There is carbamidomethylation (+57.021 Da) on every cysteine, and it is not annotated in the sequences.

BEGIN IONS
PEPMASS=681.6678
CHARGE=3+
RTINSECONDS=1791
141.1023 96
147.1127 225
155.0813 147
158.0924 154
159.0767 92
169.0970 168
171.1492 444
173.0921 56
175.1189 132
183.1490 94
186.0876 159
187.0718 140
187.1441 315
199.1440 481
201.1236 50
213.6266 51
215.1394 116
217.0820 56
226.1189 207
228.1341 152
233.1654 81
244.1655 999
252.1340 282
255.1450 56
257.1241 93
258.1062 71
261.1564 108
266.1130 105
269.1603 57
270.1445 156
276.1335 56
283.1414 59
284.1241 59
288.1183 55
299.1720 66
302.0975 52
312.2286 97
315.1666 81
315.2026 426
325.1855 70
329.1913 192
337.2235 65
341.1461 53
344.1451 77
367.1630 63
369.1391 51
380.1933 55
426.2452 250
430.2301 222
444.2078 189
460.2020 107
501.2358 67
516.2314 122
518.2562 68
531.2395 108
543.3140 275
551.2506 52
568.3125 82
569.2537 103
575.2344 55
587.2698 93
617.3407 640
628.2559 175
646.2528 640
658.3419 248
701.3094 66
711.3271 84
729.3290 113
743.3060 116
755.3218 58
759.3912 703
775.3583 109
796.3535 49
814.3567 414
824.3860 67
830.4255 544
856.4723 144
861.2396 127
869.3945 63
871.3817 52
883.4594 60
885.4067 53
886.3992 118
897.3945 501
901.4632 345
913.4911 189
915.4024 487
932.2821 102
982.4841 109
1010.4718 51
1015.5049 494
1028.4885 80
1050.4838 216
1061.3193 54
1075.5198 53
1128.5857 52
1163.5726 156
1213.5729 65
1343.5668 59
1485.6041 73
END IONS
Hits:
1. ADKESDPATINAATDLDAPK - 0.99
PTMs: none
Monoisotopic mass: 2041.9804 Da
Intensity explained: 58%
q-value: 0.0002
Source protein: Tenascin (TNC, A0A8I3NFV4)
Observed mass: 2041.982 Da
Residues whose order the peaks leave open: A1-D2, D6-A8
Fragment assignments: y2 at 244.17, y7 at 759.39, y8 at 830.43, b9-H2O at 897.39, y10 at 1015.50, b9 at 915.40, y3 at 315.20, b8 at 814.36, y9 at 901.46, int(TI-CO) at 187.14, int(PAT-H2O) at 252.13, y5 at 543.31, y6 at 658.34, y1 at 147.11, y4 at 430.23, b4 at 444.21, b6-H2O at 628.26, int(PA) at 169.10, int(NA) at 186.09, int(PAT) at 270.14, int(NA-CO) at 158.09, int(IN) at 228.13, int(AT-H2O) at 155.08, b2 at 187.07, int(TI) at 215.14, b5 at 531.24, int(DKES) at 460.20, int(PA-CO) at 141.10, int(NAA) at 257.12, a2 at 159.08, int(PATINA) at 568.31, b3 at 315.17, b10 at 1028.49, int(DLD) at 344.15, int(INA) at 299.17, b12 at 1213.57, y9-H2O at 883.46, int(DPA) at 284.12, int(ES) at 217.08, int(AT) at 173.09, int(ATD) at 288.12, y7²⁺ at 380.19, y11 at 1128.59, b10-H2O at 1010.47, b8-H2O at 796.35

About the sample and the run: Sample origin: Canis lupus familiaris. Conditions of this sample: strain: adipose-derived mesenchymal stem cells; material: secretome (conditioned culture medium); health: healthy donor; medium: serum-free DMEM low glucose, 48 h; extract: TCA/deoxycholate protein precipitation, trypsin digest. The digesting enzyme was trypsin. MS used: Q Exactive Plus.